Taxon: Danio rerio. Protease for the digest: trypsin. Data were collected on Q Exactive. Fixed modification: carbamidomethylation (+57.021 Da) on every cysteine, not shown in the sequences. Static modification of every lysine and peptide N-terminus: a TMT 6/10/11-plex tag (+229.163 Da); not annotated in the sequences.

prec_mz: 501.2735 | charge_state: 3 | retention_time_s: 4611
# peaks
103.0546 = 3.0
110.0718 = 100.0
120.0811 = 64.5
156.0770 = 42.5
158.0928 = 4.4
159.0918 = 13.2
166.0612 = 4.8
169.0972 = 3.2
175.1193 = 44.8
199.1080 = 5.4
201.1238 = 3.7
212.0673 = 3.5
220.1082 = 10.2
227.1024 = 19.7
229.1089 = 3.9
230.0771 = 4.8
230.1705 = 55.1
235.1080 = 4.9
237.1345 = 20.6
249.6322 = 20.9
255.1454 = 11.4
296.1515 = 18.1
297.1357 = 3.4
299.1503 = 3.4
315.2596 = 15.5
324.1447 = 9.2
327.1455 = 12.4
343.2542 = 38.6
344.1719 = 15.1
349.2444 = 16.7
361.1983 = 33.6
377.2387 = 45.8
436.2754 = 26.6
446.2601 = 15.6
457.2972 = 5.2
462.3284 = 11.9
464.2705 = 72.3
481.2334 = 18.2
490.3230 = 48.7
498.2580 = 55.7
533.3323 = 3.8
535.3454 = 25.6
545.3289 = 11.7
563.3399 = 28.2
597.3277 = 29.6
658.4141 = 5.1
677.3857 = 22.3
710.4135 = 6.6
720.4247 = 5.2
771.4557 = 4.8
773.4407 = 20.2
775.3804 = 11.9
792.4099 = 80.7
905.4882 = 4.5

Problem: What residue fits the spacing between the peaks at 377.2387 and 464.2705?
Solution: The difference is 87.0318, which corresponds to serine (S), residue mass 87.0320.

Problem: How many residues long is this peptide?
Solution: It has 10 residues.

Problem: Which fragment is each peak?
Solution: y1 at 175.1193, y2 at 361.1983, y3 at 498.2580, y3²⁺ at 249.6322, y4 at 597.3277, y5 at 710.4135, b1 at 377.2387, b2 at 464.2705, b3 at 563.3399, b4 at 677.3857, b5 at 792.4099, b6 at 905.4882, y1-NH3 at 158.0928, y2-NH3 at 344.1719, y3-NH3 at 481.2334, b2-H2O at 446.2601, b3-H2O at 545.3289, b5-NH3 at 775.3804, a1 at 349.2444, a2 at 436.2754, a3 at 535.3454, internal ND at 230.0771, internal VH at 237.1345, internal HW-CO at 296.1515, internal HW at 324.1447, H immonium at 110.0718, F immonium at 120.0811, W immonium at 159.0918, intact tag at 230.1705

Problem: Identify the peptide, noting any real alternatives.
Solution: FSVNDLVHWR
Chance of being right: 99%

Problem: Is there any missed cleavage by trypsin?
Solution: It has none.

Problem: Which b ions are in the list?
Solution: b1, b2, b3, b4, b5 and b6.